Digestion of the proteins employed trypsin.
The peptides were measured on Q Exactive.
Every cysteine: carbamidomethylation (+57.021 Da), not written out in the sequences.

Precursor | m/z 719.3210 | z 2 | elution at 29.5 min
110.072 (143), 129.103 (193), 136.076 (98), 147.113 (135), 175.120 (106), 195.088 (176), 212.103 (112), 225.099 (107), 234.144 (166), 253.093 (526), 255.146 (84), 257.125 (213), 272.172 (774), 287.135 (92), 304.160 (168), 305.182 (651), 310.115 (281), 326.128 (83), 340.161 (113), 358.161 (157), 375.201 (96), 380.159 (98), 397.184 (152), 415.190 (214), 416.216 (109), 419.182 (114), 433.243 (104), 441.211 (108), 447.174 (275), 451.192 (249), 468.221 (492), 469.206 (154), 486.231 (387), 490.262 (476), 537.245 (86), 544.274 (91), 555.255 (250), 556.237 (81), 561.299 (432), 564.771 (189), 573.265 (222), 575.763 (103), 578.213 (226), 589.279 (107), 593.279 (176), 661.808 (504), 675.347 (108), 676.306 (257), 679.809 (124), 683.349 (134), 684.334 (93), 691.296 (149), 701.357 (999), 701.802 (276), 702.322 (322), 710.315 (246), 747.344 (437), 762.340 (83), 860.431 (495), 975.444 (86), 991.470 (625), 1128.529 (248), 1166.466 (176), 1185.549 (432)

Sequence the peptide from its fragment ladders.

For precursor m/z 719.3210 and charge 2+: neutral mass 1436.627 Da.

y ladder from the C-terminus, baseline water + proton = 19.018:
y1 175.120: +156.102 = R
y2 272.172: +97.052 = P
y? 589.279: +317.107 = a gap that may be M + W (this step gives no order)
y? 676.306: +87.027 = S
y? 747.344: +71.038 = A
y? 860.431: +113.087 = L/I
y? 991.470: +131.039 = M
y? 1128.529: +137.059 = H
y? 1185.549: +57.020 = G
Spacing between the final y ion and MH+: 252.09 = a gap that may be D + H (this step gives no order)

b ladder, starting at 1.007 for a proton, read from the N-terminus:
b2 253.093: +252.086 = a gap that may be D + H (this step gives no order)
b3 310.115: +57.022 = G
b4 447.174: +137.059 = H
b5 578.213: +131.039 = M
b6 691.296: +113.083 = L/I
b7 762.340: +71.044 = A
b? 1166.466: +404.126 = a gap, not read here
Between the last b ion and the whole peptide (MH+ - H2O): 253.16 = a gap that may be P + R (this step gives no order)

Combined: [252.086]GHMLAS[317.107]PR. These steps give only the mass of each gap. Mass does not tell L from I, so L stands for either.

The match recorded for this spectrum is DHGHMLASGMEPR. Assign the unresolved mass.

252.086: DH, 252.086 by calculation
317.107: GME, 317.105 by calculation
Whole peptide: calculated 1436.629 Da, measured 1436.627.

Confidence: confident, 99%
Peak identities:
* 110.072 = immonium H
* 175.120 = y1
* 195.088 = int(HG)
* 225.099 = a2
* 253.093 = b2
* 255.146 = y2-NH3
* 272.172 = y2
* 310.115 = b3
* 326.128 = int(GHM)
* 419.182 = a4
* 447.174 = b4
* 564.771 = y10 2+
* 578.213 = b5
* 589.279 = y5
* 593.279 = y11 2+
* 661.808 = y12 2+
* 676.306 = y6
* 691.296 = b6
* 710.315 = p-H2O 2+
* 747.344 = y7
* 762.340 = b7
* 860.431 = y8
* 991.470 = y9
* 1128.529 = y10
* 1166.466 = b11
* 1185.549 = y11